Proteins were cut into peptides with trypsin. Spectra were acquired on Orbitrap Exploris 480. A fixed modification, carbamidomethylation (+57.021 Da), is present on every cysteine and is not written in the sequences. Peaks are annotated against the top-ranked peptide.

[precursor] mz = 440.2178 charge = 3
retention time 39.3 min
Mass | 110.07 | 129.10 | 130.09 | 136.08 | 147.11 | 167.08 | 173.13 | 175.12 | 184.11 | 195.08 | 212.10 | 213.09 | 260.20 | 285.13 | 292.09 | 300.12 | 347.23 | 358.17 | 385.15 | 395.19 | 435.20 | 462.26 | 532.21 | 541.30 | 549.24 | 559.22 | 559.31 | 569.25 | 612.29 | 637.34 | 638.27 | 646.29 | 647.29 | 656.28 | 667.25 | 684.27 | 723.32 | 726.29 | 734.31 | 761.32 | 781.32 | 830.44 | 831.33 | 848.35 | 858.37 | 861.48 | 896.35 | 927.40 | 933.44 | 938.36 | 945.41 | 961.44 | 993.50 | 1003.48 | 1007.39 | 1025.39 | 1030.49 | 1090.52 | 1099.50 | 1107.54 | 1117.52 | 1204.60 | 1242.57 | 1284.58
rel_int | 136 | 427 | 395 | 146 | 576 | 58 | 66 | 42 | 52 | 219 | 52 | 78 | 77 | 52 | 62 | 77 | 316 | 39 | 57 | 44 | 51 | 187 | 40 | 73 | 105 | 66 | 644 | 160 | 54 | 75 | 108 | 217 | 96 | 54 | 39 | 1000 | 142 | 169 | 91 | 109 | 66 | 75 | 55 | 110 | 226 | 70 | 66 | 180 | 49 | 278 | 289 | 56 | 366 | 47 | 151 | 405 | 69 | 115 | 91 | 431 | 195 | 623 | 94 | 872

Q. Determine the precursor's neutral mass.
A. The expression (m/z − 1.00728) × 3 evaluates to 1317.632 Da.

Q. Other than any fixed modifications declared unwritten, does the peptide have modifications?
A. None.

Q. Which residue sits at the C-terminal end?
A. The residue is lysine (K).

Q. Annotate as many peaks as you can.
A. 147.11 is y1 +K, 260.20 is y2 +I, 347.23 is y3 +S, 462.26 is y4 +D, 559.31 is y5 +P, 830.44 is y7 +RD, 993.50 is y8 +Y, 1107.54 is y9 +N, 1204.60 is y10 +P, 212.10 is b2 +NP, 129.10 is y1-18, 130.09 is y1-17, 541.30 is y5-18, 1090.52 is y9-17, 195.08 is b2-17, 184.11 is a2, 300.12 is int PDS, 435.20 is int YRD, 549.24 is int NYRD, 646.29 is int PNYRD, 136.08 is immonium Y

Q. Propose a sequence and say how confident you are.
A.
#1 NPNYRDPDSIK (prob. 0.99)

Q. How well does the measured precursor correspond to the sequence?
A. The error is +0.2 ppm, given a calculated m/z of 440.2177.

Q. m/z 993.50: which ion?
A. The ion observed at m/z 993.50 is y8. It represents the last 8 residues (YRDPDSIK), charge 1+.

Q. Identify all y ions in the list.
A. y1, y2, y3, y4, y5, y7, y8, y9 and y10.